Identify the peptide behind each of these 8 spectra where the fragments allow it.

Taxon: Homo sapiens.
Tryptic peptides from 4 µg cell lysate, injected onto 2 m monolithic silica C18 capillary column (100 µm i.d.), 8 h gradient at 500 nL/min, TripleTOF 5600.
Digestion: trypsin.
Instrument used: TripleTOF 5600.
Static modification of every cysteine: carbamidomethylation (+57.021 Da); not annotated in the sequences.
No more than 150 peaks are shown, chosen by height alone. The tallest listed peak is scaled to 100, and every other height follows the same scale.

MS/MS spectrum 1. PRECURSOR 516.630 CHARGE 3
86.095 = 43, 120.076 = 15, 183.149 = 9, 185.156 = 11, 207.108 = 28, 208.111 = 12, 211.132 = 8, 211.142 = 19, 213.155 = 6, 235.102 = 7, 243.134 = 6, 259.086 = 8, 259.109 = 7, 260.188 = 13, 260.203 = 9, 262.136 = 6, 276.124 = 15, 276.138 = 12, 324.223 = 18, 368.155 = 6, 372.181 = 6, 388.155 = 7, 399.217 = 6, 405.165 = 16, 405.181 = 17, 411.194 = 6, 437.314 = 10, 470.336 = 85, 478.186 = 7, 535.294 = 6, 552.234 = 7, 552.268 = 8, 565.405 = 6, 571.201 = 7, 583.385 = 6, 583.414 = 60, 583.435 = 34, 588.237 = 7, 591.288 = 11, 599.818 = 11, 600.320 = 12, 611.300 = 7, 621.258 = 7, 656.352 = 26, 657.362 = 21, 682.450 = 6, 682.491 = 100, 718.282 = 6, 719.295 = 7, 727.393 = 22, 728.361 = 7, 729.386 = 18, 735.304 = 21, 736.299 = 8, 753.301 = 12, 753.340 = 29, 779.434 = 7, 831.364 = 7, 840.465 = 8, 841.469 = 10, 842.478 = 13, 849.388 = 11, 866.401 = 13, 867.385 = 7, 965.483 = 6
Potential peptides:
1) FQEFSNIVIPLIK (confidence 90%)
Mods: none | Theoretical neutral mass: 1546.8759 Da | Species: Homo sapiens
Fragment matches:
L/I immonium 86.095
b2-NH3 259.109
y2 260.203
b2 276.138
b3-NH3 388.155
b3 405.181
int IPLI 437.314
y4 470.336
y5 583.414
b5-H2O 621.258
y6 682.491
b6-H2O 735.304
b6 753.340
b7-NH3 849.388
b7 866.401
b8 965.483

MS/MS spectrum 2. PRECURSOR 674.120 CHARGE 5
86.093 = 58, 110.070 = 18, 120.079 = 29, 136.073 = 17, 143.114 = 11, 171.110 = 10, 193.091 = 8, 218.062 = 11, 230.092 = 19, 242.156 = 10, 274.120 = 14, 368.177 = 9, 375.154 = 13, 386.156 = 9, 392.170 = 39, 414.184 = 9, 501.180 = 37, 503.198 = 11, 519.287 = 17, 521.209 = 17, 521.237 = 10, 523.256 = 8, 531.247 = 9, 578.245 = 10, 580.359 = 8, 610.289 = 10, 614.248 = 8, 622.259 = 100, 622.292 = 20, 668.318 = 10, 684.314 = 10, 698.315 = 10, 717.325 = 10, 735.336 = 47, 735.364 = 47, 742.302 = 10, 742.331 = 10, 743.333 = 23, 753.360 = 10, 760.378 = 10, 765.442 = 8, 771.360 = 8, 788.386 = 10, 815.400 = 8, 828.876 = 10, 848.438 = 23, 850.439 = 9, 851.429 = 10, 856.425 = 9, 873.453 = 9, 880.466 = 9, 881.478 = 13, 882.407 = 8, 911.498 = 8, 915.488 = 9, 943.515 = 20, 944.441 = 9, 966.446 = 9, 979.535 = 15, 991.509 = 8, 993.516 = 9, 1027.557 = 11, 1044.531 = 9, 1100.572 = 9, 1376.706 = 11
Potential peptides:
1) AGLPCQDLEFVQFHPTGIYGAGCLITEGCR (confidence 60%)
Fragment matches:
L/I immonium 86.093
H immonium 110.070
F immonium 120.079
Y immonium 136.073
y6²⁺ 368.177
y3 392.170
y4-H2O 503.198
y4 521.209
y5 622.259
y6-H2O 717.325
y6 735.336
b7 742.331
y7 848.438
b9-H2O 966.446

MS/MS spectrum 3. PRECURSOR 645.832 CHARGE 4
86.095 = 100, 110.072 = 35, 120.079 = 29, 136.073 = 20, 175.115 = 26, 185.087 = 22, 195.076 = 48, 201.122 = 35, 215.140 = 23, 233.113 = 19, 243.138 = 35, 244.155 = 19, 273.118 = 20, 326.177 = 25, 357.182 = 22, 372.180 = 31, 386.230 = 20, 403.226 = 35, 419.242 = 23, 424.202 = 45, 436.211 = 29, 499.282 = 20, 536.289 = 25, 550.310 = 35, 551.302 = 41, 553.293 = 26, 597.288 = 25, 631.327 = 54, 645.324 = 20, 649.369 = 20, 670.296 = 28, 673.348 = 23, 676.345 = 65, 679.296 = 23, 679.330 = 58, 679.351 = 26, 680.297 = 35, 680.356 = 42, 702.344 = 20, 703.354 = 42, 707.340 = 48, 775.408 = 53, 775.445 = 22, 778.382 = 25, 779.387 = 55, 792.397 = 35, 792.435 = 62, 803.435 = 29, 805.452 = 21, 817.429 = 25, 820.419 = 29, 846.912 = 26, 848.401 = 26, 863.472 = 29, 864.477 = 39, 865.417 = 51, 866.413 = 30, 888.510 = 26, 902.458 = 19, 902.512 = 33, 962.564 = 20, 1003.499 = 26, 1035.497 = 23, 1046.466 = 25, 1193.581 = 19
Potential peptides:
1) LQVEHPVTECITGLDLVQEMIR (confidence 90%)
Mods: only the fixed ones | Theoretical neutral mass: 2579.3087 Da | Species: Homo sapiens
Fragment matches:
L/I immonium 86.095
H immonium 110.072
y1 175.115
y3 419.242
b10²⁺ 597.288
y5 676.345
y6 775.408
a7 775.445
b7 803.435
b15²⁺ 846.912
y7 888.510
b10 1193.581

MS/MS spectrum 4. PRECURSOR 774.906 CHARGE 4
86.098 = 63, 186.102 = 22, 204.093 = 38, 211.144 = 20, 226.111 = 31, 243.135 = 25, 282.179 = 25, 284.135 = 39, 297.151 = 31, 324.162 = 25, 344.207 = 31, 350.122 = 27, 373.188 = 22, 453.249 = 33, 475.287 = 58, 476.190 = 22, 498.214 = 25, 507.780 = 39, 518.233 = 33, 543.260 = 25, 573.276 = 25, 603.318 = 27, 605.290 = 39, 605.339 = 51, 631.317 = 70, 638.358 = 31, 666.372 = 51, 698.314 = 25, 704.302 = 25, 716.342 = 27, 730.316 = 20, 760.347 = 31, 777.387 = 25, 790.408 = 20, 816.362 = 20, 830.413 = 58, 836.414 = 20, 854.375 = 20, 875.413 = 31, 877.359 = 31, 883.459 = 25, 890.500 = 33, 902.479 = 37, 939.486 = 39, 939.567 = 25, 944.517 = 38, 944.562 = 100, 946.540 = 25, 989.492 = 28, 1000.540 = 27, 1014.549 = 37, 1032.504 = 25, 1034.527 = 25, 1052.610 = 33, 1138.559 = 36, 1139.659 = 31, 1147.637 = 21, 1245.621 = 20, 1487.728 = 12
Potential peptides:
1) LHAGPEPQALPAFSDLEALSLSTLYSLQK (confidence 60%)
Fragment matches:
L/I immonium 86.098
y4 475.287
b10²⁺ 507.780
y5 638.358
b8 830.413
b9-H2O 883.459
b10 1014.549
y9 1052.610
y10 1139.659

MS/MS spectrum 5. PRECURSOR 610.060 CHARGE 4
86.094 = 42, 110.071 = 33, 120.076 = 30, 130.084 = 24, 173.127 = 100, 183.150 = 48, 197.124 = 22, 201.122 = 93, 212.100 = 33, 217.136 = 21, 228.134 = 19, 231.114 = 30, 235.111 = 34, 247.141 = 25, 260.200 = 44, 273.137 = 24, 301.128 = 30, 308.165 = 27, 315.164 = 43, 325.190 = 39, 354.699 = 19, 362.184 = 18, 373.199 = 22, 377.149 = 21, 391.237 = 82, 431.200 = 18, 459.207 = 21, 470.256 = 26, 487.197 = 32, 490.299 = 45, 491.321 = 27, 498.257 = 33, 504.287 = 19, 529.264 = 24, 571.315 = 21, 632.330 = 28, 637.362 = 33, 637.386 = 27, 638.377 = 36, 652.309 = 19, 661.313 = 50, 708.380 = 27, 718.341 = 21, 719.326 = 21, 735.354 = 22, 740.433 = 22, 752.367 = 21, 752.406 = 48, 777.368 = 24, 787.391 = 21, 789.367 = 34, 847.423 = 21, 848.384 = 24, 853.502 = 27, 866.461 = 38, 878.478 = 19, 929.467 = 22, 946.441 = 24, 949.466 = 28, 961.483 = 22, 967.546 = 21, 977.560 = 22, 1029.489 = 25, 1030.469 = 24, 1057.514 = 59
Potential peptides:
1) SINPLGGFVHYGEVTNDFVMLK (confidence 90%)
Mods: none | Theoretical neutral mass: 2436.2148 Da | Species: Homo sapiens
Fragment matches:
L/I immonium 86.094
H immonium 110.071
y1-NH3 130.084
a2 173.127
b2 201.122
int LGG 228.134
y2 260.200
b3 315.164
int INP 325.190
int NDF 377.149
y3 391.237
int HYGE 487.197
y4 490.299
y5 637.386
y6 752.406
y7 866.461
y8-H2O 949.466

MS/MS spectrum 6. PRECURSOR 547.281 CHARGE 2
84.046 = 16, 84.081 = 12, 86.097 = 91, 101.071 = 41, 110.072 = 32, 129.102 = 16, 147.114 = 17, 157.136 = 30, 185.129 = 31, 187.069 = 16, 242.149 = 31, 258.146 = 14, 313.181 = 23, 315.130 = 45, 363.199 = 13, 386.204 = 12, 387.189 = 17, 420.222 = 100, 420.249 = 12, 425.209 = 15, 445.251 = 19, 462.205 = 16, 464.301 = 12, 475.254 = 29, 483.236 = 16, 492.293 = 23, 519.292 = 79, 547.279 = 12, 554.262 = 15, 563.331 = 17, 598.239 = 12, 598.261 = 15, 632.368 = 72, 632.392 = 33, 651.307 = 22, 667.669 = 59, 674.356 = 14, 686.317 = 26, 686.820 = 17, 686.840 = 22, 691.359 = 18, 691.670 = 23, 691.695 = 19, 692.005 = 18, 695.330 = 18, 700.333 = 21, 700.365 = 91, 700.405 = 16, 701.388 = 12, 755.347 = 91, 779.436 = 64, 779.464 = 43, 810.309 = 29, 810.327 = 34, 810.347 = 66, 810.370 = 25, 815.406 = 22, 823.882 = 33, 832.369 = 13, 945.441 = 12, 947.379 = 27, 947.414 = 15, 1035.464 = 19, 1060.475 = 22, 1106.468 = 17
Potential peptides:
1) ADQFLVGTSR (confidence 99%)
Mods: none | Theoretical neutral mass: 1092.5564 Da | Species: Homo sapiens
Fragment matches:
L/I immonium 86.097
Q immonium 101.071
b2 187.069
int VGT 258.146
b3 315.130
y3 363.199
y4 420.222
y8-H2O²⁺ 445.251
b4 462.205
y5 519.292
y6 632.368
b6 674.356
y7 779.436
b8-NH3 815.406

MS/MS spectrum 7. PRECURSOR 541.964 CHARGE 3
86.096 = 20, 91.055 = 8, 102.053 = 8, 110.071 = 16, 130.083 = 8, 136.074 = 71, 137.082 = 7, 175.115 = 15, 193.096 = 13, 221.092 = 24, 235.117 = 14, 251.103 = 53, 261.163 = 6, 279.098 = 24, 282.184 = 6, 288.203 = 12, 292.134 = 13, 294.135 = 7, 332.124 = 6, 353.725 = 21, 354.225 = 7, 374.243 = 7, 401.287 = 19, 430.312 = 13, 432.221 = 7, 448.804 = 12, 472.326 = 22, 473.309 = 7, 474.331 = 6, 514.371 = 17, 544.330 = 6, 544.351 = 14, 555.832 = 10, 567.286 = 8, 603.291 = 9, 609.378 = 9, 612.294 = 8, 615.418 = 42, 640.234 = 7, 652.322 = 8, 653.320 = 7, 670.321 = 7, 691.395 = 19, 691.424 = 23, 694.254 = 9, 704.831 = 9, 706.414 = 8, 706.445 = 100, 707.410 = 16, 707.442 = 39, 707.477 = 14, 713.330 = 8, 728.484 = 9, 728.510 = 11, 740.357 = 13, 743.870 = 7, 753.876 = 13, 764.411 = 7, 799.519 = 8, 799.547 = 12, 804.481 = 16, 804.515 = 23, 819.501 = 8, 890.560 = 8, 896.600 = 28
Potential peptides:
1) GNENANGAPAITLLIR (confidence 90%)
Mods: none | Theoretical neutral mass: 1622.8740 Da | Species: Homo sapiens
Fragment matches:
L/I immonium 86.096
y2 288.203
y3 401.287
y8²⁺ 448.804
y4 514.371
y5 615.418
b7-NH3 640.234
y6 728.510
y7 799.547
y8 896.600

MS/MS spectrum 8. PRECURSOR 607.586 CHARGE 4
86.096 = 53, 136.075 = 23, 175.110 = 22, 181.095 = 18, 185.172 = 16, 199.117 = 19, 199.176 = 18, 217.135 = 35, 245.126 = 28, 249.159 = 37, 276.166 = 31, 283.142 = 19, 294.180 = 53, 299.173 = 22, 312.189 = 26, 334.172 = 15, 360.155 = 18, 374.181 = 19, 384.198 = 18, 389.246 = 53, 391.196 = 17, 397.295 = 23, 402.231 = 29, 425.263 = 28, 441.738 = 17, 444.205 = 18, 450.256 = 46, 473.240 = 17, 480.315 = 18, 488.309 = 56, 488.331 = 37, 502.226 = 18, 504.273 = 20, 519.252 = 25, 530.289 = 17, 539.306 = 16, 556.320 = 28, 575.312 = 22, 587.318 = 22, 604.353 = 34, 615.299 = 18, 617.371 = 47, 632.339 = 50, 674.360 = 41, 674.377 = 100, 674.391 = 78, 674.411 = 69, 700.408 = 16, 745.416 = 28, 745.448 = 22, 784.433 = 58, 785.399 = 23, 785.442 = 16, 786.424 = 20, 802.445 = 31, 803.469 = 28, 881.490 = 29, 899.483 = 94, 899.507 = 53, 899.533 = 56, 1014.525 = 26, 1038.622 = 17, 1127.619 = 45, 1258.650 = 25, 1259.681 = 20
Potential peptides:
1) LYGIQGIPTLIMLDPQGEVITR (confidence 99%)
Mods: none | Theoretical neutral mass: 2426.3243 Da | Species: Homo sapiens
Fragment matches:
L/I immonium 86.096
Y immonium 136.075
a2 249.159
y2 276.166
int PQG 283.142
int IPT-H2O 294.180
int GIQ 299.173
int IPT 312.189
b3 334.172
int MLD 360.155
y3 389.246
y8-NH3²⁺ 441.738
y8²⁺ 450.256
int IMLD 473.240
y4 488.309
b5 575.312
y5 617.371
b6 632.339
y6 674.377
b7 745.416
y7-H2O 784.433
y7-NH3 785.399
y7-H2O M+1 785.442
y7 802.445
y8-H2O 881.490
y8 899.483
y9 1014.525
y10 1127.619
y11 1258.650